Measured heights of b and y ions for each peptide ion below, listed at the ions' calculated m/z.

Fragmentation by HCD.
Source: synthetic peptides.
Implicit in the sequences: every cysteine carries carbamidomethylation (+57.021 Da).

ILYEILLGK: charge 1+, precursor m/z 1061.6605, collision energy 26
• (204.134 23) (y2+)
• (227.175 33) (b2+)
• (317.218 124) (y3+)
• (390.239 52) (b3+)
• (430.302 271) (y4+)
• (519.281 484) (b4+)
• (543.386 121) (y5+)
• (632.365 812) (b5+)
• (672.429 72) (y6+)
• (745.449 999) (b6+)
• (835.492 118) (y7+)
• (858.534 272) (b7+)
• (915.555 73) (b8+)
• (948.576 31) (y8+)

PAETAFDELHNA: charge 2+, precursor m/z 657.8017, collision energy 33
• (169.097 999) (b2+)
• (204.098 92) (y2+)
• (298.140 653) (b3+)
• (341.157 729) (y3+)
• (399.187 214) (b4+)
• (423.193 14) (y7++)
• (454.241 187) (y4+)
• (470.225 118) (b5+)
• (556.256 99) (b10++)
• (583.283 109) (y5+)
• (613.278 54) (b11++)
• (617.293 40) (b6+)
• (698.310 172) (y6+)
• (732.320 70) (b7+)
• (845.379 273) (y7+)
• (861.362 89) (b8+)
• (916.416 203) (y8+)
• (974.447 71) (b9+)
• (1017.464 224) (y9+)
• (1111.505 36) (b10+)
• (1146.506 235) (y10+)
• (1217.543 229) (y11+)

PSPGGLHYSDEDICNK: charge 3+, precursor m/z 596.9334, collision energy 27
• (147.113 39) (y1+)
• (185.092 279) (b2+)
• (261.156 16) (y2+)
• (323.669 29) (b7++)
• (421.186 44) (y3+)
• (509.272 49) (b6+)
• (534.270 76) (y4+)
• (640.764 39) (y10++)
• (725.817 30) (y12++)
• (754.328 59) (y13++)
• (778.340 39) (y6+)
• (802.854 999) (y14++)
• (809.394 34) (b8+)
• (846.370 166) (y15++)
• (980.399 78) (y8+)
• (1143.462 43) (y9+)

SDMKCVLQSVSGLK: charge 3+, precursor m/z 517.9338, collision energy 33
• (147.113 206) (y1+)
• (159.113 69) (y3++)
• (203.066 224) (b2+)
• (252.163 15) (y5++)
• (260.197 88) (y2+)
• (295.679 14) (y6++)
• (311.620 43) (b5++)
• (317.218 172) (y3+)
• (334.107 38) (b3+)
• (359.708 15) (y7++)
• (361.154 48) (b6++)
• (404.250 533) (y4+)
• (416.250 69) (y8++)
• (417.696 39) (b7++)
• (462.202 79) (b4+)
• (481.725 14) (b8++)
• (503.319 224) (y5+)
• (590.351 999) (y6+)
• (609.847 95) (y11++)
• (622.232 381) (b5+)
• (675.368 97) (y12++)
• (718.409 745) (y7+)
• (721.301 807) (b6+)
• (732.881 26) (y13++)
• (831.493 149) (y8+)
• (834.385 175) (b7+)
• (930.562 42) (y9+)
• (962.443 9) (b8+)
• (1090.593 76) (y10+)

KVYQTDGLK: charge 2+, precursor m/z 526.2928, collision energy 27
• (147.113 164) (y1+)
• (228.171 118) (b2+)
• (260.197 12) (y2+)
• (317.218 297) (y3+)
• (391.234 33) (b3+)
• (396.698 4) (b7++)
• (412.711 25) (y7++)
• (432.245 30) (y4+)
• (453.240 3) (b8++)
• (462.245 7) (y8++)
• (519.293 14) (b4+)
• (533.293 106) (y5+)
• (620.340 5) (b5+)
• (661.352 117) (y6+)
• (735.367 179) (b6+)
• (792.389 48) (b7+)
• (824.415 999) (y7+)
• (905.473 131) (b8+)
• (923.483 502) (y8+)

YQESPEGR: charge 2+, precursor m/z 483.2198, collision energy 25
• (175.119 18) (y1+)
• (229.622 19) (y4++)
• (232.140 57) (y2+)
• (292.129 540) (b2+)
• (361.183 14) (y3+)
• (401.688 104) (y7++)
• (421.172 102) (b3+)
• (458.236 185) (y4+)
• (508.204 44) (b4+)
• (545.268 345) (y5+)
• (674.310 999) (y6+)
• (802.369 63) (y7+)

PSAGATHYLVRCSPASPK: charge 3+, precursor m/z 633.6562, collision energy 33
• (147.113 119) (y1+)
• (185.092 296) (b2+)
• (244.166 451) (y2+)
• (256.129 55) (b3+)
• (313.151 57) (b4+)
• (331.198 127) (y3+)
• (499.287 60) (y5+)
• (639.337 51) (y11++)
• (700.841 56) (b13++)
• (707.867 195) (y12++)
• (746.350 51) (y7+)
• (758.390 137) (y13++)
• (784.886 129) (b15++)
• (793.909 75) (y14++)
• (822.420 446) (y15++)
• (828.402 211) (b16++)
• (857.938 610) (y16++)
• (901.454 999) (y17++)
• (902.451 566) (y8+)
• (1277.667 74) (y11+)